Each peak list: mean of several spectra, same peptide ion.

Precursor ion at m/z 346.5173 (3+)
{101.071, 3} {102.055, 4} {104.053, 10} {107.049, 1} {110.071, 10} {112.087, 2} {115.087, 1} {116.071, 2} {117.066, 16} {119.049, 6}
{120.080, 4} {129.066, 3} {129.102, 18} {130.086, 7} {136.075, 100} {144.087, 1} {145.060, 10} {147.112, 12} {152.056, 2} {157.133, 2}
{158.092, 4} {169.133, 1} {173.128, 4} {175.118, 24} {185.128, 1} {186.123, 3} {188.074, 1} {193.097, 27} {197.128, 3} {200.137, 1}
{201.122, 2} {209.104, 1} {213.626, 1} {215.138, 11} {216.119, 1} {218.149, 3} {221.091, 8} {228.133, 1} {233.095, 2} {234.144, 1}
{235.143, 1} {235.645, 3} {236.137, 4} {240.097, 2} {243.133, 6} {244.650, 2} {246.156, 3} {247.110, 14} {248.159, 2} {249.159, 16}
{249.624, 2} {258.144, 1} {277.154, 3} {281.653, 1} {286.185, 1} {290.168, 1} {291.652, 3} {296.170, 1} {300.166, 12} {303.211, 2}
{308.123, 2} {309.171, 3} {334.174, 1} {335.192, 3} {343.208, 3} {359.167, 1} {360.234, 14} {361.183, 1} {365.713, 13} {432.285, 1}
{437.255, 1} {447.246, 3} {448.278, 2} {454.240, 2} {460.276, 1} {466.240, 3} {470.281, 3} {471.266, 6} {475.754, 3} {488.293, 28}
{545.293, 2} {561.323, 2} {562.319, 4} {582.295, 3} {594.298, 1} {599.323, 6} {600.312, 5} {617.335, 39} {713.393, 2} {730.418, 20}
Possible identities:
1. SGYLEQGKR (99%)
Chemical formula: C44H72N14O15; Explained intensity: 71%; Bonds covered: 8 of 8; Residues the ladder does not order: none
Fragment matches:
y1 +R: 175.118
y2 +K: 303.211
y3 +G: 360.234
y4 +Q: 488.293
y4^2+: 244.650
y5 +E: 617.335
y5^2+: 309.171
y6 +L: 730.418
y6^2+: 365.713
y7^2+ +Y: 447.246
y8^2+ +G: 475.754
b2 +SG: 145.060
b3 +Y: 308.123
y1-NH3: 158.092
y2-NH3: 286.185
y3-NH3: 343.208
y4-H2O: 470.281
y4-NH3: 471.266
y4-NH3^2+: 236.137
y5-H2O: 599.323
y5-NH3: 600.312
y5-H2O^2+: 300.166
y6-NH3: 713.393
a2: 117.066
GK internal: 186.123
GY-CO internal: 193.097
LE-CO internal: 215.138
GY internal: 221.091
LE internal: 243.133
YL-CO internal: 249.159
YL internal: 277.154
GYL internal: 334.174
Imm-Q: 101.071
Imm-E: 102.055
Imm-R-NH3: 112.087
Imm-Y: 136.075

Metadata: The sample comes from Escherichia coli. The experiment used HCD for fragmentation.